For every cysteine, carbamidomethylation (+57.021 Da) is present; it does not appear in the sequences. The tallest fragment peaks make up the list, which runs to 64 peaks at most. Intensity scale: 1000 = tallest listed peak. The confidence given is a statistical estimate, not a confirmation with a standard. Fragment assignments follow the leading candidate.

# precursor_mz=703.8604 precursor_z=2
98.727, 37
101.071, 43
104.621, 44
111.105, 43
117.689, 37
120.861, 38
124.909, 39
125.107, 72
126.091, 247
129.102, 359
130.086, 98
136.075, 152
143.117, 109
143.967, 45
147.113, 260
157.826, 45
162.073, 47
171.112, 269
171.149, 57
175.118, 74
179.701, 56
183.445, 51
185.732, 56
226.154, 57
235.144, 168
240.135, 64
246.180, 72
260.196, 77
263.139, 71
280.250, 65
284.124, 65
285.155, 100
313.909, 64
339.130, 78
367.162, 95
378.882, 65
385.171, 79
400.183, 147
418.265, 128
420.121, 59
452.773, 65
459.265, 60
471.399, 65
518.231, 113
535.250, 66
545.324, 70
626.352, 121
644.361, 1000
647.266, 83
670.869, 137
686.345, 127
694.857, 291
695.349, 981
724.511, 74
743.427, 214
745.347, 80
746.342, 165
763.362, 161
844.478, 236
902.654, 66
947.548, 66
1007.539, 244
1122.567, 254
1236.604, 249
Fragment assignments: 147.113 is y1 +K | 260.196 is y2 +I | 418.265 is y4 +GT | 644.361 is y6 +PE | 743.427 is y7 +V | 844.478 is y8 +T | 1007.539 is y9 +Y | 1122.567 is y10 +D | 1236.604 is y11 +N | 171.112 is b1 +[+42.0106]-K | 285.155 is b2 +N | 400.183 is b3 +D | 763.362 is b6 +YTV | 129.102 is y1-H2O | 130.086 is y1-NH3 | 626.352 is y6-H2O | 647.266 is b5-NH3 | 745.347 is b6-H2O | 143.117 is a1 | 694.857 is precursor-H2O++ | 695.349 is precursor-NH3++ | 284.124 is internal-PEG | 385.171 is internal-PEGT | 136.075 is imm. Y
Leading candidate: [+42.0106]-KNDYTVPEGTIK
Chance of being right: 90%
Alternatives: none close
PTMs: acetylation on the N-terminus
Elemental formula: C62H99N15O22
Theoretical neutral mass: 1405.7089 Da
Error: -1.9 ppm
Bond coverage: 9 of 11
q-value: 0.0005
Taxon: Prevotella intermedia
Measured neutral mass: 1405.706 Da

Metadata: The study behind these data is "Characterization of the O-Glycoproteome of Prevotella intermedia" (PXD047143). The sample material stems from Prevotella intermedia ATCC 25611 = DSM 20706. Recorded for this sample: strain: ATCC 25611. Digestion enzyme: trypsin. Instrument = Orbitrap Fusion Lumos.